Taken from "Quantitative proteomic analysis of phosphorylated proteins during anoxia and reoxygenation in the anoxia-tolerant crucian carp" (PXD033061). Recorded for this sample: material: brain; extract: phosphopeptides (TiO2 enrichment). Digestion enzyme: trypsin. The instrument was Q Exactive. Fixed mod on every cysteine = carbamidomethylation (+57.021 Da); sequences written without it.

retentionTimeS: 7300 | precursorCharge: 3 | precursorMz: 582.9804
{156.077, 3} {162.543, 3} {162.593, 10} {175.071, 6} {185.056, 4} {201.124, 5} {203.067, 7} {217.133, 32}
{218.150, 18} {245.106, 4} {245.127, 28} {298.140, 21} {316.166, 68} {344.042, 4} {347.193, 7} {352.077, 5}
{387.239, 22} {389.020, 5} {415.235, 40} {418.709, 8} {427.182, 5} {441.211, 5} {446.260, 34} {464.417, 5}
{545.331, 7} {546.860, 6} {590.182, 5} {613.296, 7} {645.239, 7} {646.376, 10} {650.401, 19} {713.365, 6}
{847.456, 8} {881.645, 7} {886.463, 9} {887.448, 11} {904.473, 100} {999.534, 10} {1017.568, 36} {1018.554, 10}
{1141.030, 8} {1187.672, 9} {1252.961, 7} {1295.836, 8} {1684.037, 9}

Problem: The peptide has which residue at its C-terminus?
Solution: Lysine (K)

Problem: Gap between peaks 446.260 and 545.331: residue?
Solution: A residue mass of 99.068, that of valine (V), matches the observed gap of 99.071.

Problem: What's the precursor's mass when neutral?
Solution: A neutral mass of 1745.919 Da follows from (m/z − 1.00728) × 3.

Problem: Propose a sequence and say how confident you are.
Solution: DSIPFAVIGSNTVVEAK
Probability: 0.99
Runners-up: nothing close

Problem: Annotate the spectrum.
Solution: 218.150 -> y2 | 347.193 -> y3 | 446.260 -> y4 | 545.331 -> y5 | 646.376 -> y6 | 847.456 -> y8 | 904.473 -> y9 | 1017.568 -> y10 | 1187.672 -> y12 | 203.067 -> b2 | 201.124 -> y2-NH3 | 886.463 -> y9-H2O | 887.448 -> y9-NH3 | 999.534 -> y10-H2O | 185.056 -> b2-H2O | 298.140 -> b3-H2O | 613.296 -> b6-H2O | 175.071 -> a2 | 217.133 -> internal-PF-CO | 245.127 -> internal-PF | 316.166 -> internal-PFA | 415.235 -> internal-PFAV